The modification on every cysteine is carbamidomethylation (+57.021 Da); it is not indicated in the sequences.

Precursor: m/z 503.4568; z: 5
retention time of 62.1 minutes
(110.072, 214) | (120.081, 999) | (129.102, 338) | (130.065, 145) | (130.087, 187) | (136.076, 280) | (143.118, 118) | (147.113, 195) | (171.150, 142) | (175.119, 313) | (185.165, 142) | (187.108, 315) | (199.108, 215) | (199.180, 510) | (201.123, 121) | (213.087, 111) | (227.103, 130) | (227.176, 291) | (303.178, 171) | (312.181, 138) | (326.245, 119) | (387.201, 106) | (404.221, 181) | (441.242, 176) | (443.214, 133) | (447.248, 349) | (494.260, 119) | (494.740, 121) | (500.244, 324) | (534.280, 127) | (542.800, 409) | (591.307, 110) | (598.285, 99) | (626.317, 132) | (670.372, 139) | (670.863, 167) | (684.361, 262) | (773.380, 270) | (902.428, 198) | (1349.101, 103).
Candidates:
- LRLDTNTRNPWFPEFWQHR | 0.90
Chemical formula: C116H165N35O29
Precursor error: -1.4 ppm
Share of listed intensity explained: 44%
Backbone bonds with an ion: 8 of 18
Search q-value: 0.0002
Neutral mass: 2512.248 Da
Peak identities: 110.072 imm. H | 120.081 imm. F | 175.119 y1+ | 199.108 int PE-CO | 227.103 int PE | 312.181 y2+ | 387.201 y5++ | 500.244 y7++ | 534.280 b9-NH3++ | 542.800 b9++ | 626.317 y4+ | 684.361 b11++ | 773.380 y5+ | 902.428 y6+

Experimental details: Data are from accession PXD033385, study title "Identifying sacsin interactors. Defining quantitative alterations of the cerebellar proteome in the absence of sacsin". The study covers Homo sapiens and Mus musculus. The sample: strain: C57BL/6; material: cerebellum; genotype: wild type; extract: whole tissue lysate (8 M urea); method: Orbitrap Exploris 480. The digestion used trypsin. Method used for fragmentation: HCD.